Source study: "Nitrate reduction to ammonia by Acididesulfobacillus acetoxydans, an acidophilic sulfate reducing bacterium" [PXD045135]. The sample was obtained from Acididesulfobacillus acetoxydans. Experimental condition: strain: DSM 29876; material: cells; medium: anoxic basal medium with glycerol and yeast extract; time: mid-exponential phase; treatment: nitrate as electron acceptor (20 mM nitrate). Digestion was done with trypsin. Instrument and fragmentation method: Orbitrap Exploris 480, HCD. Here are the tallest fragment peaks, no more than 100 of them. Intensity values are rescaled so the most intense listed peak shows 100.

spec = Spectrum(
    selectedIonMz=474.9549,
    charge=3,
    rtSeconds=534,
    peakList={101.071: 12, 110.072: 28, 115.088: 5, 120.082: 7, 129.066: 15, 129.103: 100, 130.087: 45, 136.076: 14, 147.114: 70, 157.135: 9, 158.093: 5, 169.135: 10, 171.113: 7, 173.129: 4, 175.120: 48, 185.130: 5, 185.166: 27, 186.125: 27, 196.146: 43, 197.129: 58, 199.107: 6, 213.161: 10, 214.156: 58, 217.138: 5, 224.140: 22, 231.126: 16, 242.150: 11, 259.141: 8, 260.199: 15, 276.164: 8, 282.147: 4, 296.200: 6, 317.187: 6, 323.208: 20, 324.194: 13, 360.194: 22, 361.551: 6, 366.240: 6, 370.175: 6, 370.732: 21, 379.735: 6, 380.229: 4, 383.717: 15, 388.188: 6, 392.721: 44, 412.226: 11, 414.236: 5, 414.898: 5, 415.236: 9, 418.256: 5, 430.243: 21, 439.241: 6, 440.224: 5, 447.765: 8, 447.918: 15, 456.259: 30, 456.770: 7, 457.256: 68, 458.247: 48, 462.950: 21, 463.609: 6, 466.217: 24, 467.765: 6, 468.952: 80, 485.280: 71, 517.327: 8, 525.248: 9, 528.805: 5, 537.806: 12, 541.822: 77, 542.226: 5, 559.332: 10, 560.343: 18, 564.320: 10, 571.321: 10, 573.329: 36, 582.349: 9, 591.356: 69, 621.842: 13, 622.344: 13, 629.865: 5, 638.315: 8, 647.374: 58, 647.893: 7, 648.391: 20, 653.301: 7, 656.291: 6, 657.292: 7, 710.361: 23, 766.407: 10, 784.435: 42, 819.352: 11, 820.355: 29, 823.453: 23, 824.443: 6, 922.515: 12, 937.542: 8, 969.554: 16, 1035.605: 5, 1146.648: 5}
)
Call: QIVIGKHSGTAAIK
Confidence: firm
Next best: none
Elemental formula: C63H111N19O18
Theoretical neutral mass: 1421.8354 Da
Precursor error: +5.2 ppm
Share of listed intensity explained: 55%
Bond coverage: 10 of 13
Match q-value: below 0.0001
Source protein: 2-isopropylmalate synthase 2 (DEACI_2848, A0A8S0VXX2)
Location: 347-360
Taxon: Acididesulfobacillus acetoxydans
Residues the ladder does not order: G9-A12
Marked peaks: 129.103: y1-H2O, 468.952: precursor-H2O+++, 541.822: y11++, 485.280: y10++, 147.114: y1, 591.356: y12++, 647.374: y7, 214.156: a2, 130.087: y1-NH3, 392.721: y8++, 784.435: y8, 573.329: b12-H2O++, 110.072: imm. H, 185.166: internal IV-CO, 186.125: internal GK, 224.140: b2-H2O, 323.208: b3-H2O, 560.343: y6, 969.554: y10, 260.199: y2, 383.717: y8-H2O++, 324.194: y7++, 537.806: b11-H2O++, 101.071: a1, 242.150: b2, 213.161: internal IV, 157.135: internal AI-CO, 582.349: y12-H2O++, 447.765: y9-H2O++, 171.113: internal IG, 456.770: y9++, 647.893: y13++, 361.551: y11+++, 629.865: b13-H2O++, 185.130: internal AI, 380.229: b7-NH3++